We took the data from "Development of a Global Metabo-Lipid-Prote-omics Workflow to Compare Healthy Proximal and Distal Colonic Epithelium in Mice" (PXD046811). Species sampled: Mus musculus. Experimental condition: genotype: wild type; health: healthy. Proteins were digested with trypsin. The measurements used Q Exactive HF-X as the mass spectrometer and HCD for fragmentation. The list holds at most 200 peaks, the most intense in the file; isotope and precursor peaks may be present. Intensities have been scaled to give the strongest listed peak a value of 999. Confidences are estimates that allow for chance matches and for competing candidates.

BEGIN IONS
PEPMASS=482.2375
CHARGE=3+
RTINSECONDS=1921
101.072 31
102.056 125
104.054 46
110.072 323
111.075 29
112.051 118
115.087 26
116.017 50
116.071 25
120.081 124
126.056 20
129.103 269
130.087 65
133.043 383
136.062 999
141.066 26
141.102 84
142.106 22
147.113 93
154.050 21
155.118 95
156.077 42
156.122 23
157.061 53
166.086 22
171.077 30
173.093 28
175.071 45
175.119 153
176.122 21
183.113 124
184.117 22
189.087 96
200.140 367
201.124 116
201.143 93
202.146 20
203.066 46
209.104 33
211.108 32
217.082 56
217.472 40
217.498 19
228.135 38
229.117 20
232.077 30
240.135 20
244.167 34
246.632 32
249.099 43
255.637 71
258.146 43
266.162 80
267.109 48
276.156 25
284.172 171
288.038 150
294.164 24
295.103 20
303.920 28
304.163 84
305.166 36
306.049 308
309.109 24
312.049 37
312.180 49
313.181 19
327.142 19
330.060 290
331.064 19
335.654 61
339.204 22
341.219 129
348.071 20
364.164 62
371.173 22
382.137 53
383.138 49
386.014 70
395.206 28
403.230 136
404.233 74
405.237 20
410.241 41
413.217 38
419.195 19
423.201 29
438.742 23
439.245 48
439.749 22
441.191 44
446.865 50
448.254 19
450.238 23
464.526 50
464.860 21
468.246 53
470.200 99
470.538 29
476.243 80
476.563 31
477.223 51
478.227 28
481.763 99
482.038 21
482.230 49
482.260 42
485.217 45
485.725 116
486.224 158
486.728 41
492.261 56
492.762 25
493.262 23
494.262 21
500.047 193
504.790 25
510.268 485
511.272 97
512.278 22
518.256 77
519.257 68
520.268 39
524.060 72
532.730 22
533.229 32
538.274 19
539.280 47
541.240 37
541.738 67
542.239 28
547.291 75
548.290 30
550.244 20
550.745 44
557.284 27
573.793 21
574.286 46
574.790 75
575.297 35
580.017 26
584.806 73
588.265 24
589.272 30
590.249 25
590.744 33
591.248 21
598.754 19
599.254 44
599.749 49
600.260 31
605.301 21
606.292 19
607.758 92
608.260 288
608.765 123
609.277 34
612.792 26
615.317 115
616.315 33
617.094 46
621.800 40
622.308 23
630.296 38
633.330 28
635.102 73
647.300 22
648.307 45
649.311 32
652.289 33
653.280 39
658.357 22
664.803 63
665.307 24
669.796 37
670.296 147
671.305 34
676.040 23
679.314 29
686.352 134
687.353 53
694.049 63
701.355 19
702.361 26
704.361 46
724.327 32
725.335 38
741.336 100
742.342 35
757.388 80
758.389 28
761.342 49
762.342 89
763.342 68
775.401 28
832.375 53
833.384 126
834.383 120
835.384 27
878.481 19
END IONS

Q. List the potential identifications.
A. EVKEFAAC[Carbamidomethyl]PEHK
Confidence: high, 99%
Close rivals: n/a

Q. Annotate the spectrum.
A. 147.113: y(1) | 284.172: y(2) | 413.217: y(3) | 510.268: y(4) | 255.637: y(4)^2+ | 670.296: y(5) | 335.654: y(5)^2+ | 741.336: y(6) | 371.173: y(6)^2+ | 229.117: b(2) | 633.330: b(5) | 704.361: b(6) | 775.401: b(7) | 129.103: y(1)-H2O | 130.087: y(1)-NH3 | 266.162: y(2)-H2O | 395.206: y(3)-H2O | 492.261: y(4)-H2O | 246.632: y(4)-H2O^2+ | 652.289: y(5)-H2O | 327.142: y(5)-NH3^2+ | 211.108: b(2)-H2O | 339.204: b(3)-H2O | 468.246: b(4)-H2O | 615.317: b(5)-H2O | 686.352: b(6)-H2O | 757.388: b(7)-H2O | 102.056: a(1) | 201.124: a(2) | 476.563: prec-NH3^3+ | 364.164: int(PEH) | 419.195: int(EFAA) | 110.072: imm. H | 120.081: imm. F | 133.043: imm. C(cam) | 111.075: imm. H isotope | 493.262: y(4)-H2O isotope | 511.272: y(4) isotope | 512.278: y(4) 2nd isotope | 616.315: b(5)-H2O isotope | 671.305: y(5) isotope | 687.353: b(6)-H2O isotope | 742.342: y(6) isotope | 758.389: b(7)-H2O isotope
Probably co-isolated: NIDEHANEDVER, 3+, precursor 480.88. Ions: 175.119: y(1) | 228.135: b(2) | 304.163: y(2) | 403.230: y(3) | 518.256: y(4) | 647.300: y(5) | 761.342: y(6)